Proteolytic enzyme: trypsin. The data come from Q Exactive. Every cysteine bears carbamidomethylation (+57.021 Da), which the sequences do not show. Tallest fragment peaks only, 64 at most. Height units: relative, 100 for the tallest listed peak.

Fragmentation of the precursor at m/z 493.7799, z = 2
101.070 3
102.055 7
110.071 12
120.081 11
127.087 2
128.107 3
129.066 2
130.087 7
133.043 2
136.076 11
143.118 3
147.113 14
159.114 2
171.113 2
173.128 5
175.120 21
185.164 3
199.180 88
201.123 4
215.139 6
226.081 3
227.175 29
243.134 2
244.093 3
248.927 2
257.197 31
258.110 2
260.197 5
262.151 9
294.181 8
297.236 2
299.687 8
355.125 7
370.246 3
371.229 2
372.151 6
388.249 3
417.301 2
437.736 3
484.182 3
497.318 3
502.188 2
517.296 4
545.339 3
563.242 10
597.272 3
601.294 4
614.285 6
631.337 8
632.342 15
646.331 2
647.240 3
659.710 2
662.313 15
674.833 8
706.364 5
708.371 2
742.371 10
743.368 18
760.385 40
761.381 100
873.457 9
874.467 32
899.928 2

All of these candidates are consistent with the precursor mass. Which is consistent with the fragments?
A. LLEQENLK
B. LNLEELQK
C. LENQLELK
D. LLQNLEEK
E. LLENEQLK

E, i.e. LLENEQLK.

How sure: high, 99%
Assignments:
101.07 → Q immonium
102.06 → E immonium
130.09 → y1-17
147.11 → y1
199.18 → a2
227.18 → b2
260.20 → y2
370.25 → y3-18
371.23 → y3-17
372.15 → int(NEQ)
388.25 → y3
517.30 → y4
631.34 → y5
742.37 → y6-18
743.37 → y6-17
760.39 → y6
873.46 → y7